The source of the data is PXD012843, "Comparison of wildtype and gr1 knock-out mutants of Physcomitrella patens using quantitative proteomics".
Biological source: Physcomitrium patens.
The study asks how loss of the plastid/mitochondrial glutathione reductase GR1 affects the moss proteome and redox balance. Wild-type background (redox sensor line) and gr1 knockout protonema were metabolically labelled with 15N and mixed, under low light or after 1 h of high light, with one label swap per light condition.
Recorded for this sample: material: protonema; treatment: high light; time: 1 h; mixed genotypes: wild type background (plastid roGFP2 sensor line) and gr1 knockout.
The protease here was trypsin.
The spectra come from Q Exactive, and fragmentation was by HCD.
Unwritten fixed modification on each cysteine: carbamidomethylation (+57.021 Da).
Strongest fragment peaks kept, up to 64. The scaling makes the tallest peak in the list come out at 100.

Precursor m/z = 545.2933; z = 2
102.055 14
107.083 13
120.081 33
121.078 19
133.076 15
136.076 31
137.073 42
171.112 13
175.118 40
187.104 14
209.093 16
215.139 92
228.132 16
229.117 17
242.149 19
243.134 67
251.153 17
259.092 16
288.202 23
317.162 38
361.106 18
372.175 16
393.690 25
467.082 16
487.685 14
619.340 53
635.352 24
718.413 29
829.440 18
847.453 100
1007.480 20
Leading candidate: LEEVTTELR
Confidence in the match: confident, 99%
Chemical formula: C46H80N12O18
Error: +0.6 ppm
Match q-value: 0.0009
Precursor neutral mass: 1088.572 Da
Residues the ladder does not order: L1-E2, T5-E7
Peak assignments:
102.055 14 Imm-E
107.083 13 ?
120.081 33 ?
121.078 19 ?
133.076 15 ?
136.076 31 ?
137.073 42 ?
171.112 13 ?
175.118 40 y1
187.104 14 ?
209.093 16 ?
215.139 92 a2
228.132 16 ?
229.117 17 int EV
242.149 19 ?
243.134 67 b2
251.153 17 ?
259.092 16 int EE
288.202 23 y2
317.162 38 ?
361.106 18 ?
372.175 16 b3
393.690 25 ?
467.082 16 ?
487.685 14 ?
619.340 53 y5
635.352 24 ?
718.413 29 y6
829.440 18 y7-H2O
847.453 100 y7
1007.480 20 ?